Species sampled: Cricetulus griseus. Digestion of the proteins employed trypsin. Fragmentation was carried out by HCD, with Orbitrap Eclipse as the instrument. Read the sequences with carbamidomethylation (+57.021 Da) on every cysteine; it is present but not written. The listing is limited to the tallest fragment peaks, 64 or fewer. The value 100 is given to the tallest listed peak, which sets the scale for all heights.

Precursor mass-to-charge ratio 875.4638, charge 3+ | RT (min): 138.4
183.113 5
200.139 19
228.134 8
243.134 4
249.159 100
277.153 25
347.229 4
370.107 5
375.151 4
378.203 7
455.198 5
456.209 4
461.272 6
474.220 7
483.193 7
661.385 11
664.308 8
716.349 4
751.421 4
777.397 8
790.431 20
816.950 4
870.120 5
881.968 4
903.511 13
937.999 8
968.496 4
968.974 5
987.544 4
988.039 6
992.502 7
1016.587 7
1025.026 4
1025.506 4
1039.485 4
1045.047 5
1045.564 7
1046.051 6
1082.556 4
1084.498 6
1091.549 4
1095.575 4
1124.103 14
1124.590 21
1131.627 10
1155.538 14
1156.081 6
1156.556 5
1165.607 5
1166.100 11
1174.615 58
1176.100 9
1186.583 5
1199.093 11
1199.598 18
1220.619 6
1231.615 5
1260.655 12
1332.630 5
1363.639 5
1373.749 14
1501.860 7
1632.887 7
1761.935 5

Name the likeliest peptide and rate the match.
- YITGTDVLEMKLEDILESINSIK: 0.99

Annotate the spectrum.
{"y3+": 347.229, "y4+": 461.272, "y6+": 661.385, "y7+": 790.431, "y8+": 903.511, "y9+": 1016.587, "y10+": 1131.627, "y11+": 1260.655, "y12+": 1373.749, "y13+": 1501.860, "y13++": 751.421, "y14+": 1632.887, "y14++": 816.950, "y15+": 1761.935, "y16++": 937.999, "y17++": 987.544, "y18++": 1045.047, "y19++": 1095.575, "y20++": 1124.103, "y21++": 1174.615, "b2+": 277.153, "b3+": 378.203, "b9+": 992.502, "b19++": 1082.556, "y21-H2O++": 1165.607, "y21-NH3++": 1166.100, "a2+": 249.159, "internal IN-CO": 200.139, "internal IN": 228.134, "internal LE": 243.134, "internal TGTD": 375.151, "y17++ iso1": 988.039}

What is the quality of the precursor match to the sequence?
The theoretical value, m/z 875.4628, yields a relative error of +1.1 ppm.

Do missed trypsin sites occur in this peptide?
Count: 1. Location: after K11.

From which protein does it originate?
Transmembrane emp24 domain-containing protein 5 (Tmed5, G3HED4), residues 143 to 165.